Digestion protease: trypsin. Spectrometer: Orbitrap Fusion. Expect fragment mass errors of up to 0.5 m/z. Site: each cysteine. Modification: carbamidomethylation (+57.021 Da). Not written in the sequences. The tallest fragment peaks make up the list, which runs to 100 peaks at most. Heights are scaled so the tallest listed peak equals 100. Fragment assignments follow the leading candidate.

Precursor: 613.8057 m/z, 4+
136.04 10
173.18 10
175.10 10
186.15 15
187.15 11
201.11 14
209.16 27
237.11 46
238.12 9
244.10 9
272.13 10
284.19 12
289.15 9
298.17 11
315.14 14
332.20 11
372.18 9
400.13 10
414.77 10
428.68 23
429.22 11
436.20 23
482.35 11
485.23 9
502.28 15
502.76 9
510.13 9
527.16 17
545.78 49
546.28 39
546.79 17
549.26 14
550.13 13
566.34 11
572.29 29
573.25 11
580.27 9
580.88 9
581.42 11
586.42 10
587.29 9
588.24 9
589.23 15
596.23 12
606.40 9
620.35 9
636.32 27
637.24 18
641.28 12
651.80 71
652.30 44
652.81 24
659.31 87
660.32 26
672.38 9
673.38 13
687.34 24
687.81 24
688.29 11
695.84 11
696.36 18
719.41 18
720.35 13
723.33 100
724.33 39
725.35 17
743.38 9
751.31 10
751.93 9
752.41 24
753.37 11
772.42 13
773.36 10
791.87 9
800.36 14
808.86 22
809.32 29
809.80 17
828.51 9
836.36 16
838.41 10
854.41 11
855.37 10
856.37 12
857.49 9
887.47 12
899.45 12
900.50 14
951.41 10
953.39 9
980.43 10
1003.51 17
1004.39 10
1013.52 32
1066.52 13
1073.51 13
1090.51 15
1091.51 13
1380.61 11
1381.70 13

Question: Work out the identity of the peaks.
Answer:
175.10,y1
209.16,a2
237.11,b2
272.13,y2-17
289.15,y2
332.20,b3-18
428.68,b7^2+
436.20,y3
502.28,b8^2+
545.78,b9^2+
549.26,y4
636.32,y5
651.80,b11^2+
659.31,y17^3+
687.34,b12^2+
719.41,b6
723.33,y6
724.33,y6 iso1
751.31,b13^2+
808.86,b14^2+
828.51,a7
836.36,y7
951.41,y8
1003.51,b8
1004.39,b8 iso1
1073.51,b9-17 or b19-18^2+
1090.51,b9
1091.51,b9 iso1

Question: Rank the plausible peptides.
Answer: HVLQQLHFSPDAQDISSLM[Oxidation]NR - 0.99

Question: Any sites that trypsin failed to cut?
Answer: Count: 0.

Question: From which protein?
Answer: Fructose-1,6-bisphosphatase class 1 (fbp, Q118F5), residues 30 to 50.

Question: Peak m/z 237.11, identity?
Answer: m/z 237.11 is due to b2, that is, the first 2 residues (HV), charge 1+.